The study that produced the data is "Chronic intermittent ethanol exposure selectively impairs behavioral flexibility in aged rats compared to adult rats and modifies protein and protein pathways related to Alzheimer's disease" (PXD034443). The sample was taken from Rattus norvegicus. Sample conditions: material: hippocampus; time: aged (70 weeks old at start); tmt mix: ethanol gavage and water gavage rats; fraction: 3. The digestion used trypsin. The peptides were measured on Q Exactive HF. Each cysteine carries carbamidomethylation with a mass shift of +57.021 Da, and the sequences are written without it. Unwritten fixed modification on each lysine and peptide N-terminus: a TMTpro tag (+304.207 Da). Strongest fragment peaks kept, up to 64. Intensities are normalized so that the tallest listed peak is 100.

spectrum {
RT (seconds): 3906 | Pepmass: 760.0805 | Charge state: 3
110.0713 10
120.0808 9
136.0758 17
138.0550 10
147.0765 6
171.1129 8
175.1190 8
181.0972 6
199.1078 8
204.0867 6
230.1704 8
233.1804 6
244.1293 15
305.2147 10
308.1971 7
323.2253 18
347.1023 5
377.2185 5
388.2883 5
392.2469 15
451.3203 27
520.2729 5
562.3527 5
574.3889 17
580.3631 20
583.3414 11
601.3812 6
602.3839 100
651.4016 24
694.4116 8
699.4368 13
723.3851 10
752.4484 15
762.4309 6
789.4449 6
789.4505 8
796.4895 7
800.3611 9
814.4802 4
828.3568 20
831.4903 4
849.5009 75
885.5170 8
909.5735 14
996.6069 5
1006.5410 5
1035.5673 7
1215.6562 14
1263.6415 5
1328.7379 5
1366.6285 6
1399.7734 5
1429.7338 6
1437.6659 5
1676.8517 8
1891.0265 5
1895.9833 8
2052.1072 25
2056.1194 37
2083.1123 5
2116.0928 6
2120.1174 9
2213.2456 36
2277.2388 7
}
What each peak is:
mz,ion
602.3839,b3
849.5009,y5
451.3203,y1
651.4016,y3
580.3631,y2
574.3889,a3
392.2469,b1
752.4484,y4
909.5735,b6
699.4368,b4
305.2147,tag ion
171.1129,internal-PT-28
1676.8517,y13
199.1078,internal-PT
308.1971,internal-PLP
796.4895,b5
1035.5673,y7
181.0972,internal-PT-18
1429.7338,b11
347.1023,internal-CGE
996.6069,b7
562.3527,y2-18
831.4903,y5-18
Proposed peptides:
* SPLPPLSSCGEPTAEK, secure
Mass error: +1.1 ppm; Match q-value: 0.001